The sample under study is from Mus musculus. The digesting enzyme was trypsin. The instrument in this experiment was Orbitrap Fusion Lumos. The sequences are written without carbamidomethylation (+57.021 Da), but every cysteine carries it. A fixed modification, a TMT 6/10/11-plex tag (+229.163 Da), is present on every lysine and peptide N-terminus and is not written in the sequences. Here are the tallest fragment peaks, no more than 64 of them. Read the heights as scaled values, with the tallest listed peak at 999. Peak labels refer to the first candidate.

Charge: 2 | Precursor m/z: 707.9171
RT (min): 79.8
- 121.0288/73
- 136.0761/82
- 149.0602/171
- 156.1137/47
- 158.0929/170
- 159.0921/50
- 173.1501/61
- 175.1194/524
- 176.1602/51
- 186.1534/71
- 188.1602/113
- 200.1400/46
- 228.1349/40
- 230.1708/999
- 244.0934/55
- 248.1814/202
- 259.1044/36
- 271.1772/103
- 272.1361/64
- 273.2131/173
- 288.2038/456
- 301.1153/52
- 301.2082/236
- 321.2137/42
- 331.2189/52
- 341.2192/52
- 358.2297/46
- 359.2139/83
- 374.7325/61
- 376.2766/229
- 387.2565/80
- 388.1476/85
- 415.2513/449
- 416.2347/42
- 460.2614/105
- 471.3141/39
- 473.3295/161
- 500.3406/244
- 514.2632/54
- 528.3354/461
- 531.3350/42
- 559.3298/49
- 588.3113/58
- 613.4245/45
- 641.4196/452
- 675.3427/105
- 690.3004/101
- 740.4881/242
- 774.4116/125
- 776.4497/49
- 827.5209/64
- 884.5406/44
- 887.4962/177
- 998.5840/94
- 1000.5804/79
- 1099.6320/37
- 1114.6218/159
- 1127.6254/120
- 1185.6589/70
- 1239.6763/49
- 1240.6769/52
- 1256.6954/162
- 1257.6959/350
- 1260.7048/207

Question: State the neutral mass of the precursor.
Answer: The neutral mass is 1413.820 Da, from (m/z − 1.00728) × 2.

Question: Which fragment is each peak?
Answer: {"158.0929": "y1-NH3", "175.1194": "y1", "200.1400": "internal NI-CO", "228.1349": "internal NI", "230.1708": "whole tag", "244.0934": "internal NE", "259.1044": "internal SGN", "271.1772": "y2-NH3", "273.2131": "a1", "288.2038": "y2", "301.1153": "internal GNE", "301.2082": "b1", "341.2192": "internal NIL", "387.2565": "a2", "388.1476": "internal SGNE", "415.2513": "b2", "500.3406": "a3", "514.2632": "y4-NH3", "528.3354": "b3", "588.3113": "y5", "613.4245": "a4", "641.4196": "b4", "675.3427": "y6", "740.4881": "b5", "774.4116": "y7", "827.5209": "b6", "884.5406": "b7", "887.4962": "y8", "998.5840": "b8", "1000.5804": "y9", "1099.6320": "a9", "1114.6218": "y10", "1127.6254": "b9"}

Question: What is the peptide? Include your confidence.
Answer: ANILVSGNEIR - near certain

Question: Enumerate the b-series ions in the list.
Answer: b1, b2, b3, b4, b5, b6, b7, b8 and b9.

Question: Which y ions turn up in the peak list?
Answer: y1, y2, y5, y6, y7, y8, y9 and y10.

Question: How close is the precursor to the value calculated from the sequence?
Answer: m/z calculated: 707.9144. Resulting error: +3.8 ppm.

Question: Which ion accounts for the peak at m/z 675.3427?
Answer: For m/z 675.3427, the assignment is y6: the last 6 residues (SGNEIR), charge 1+.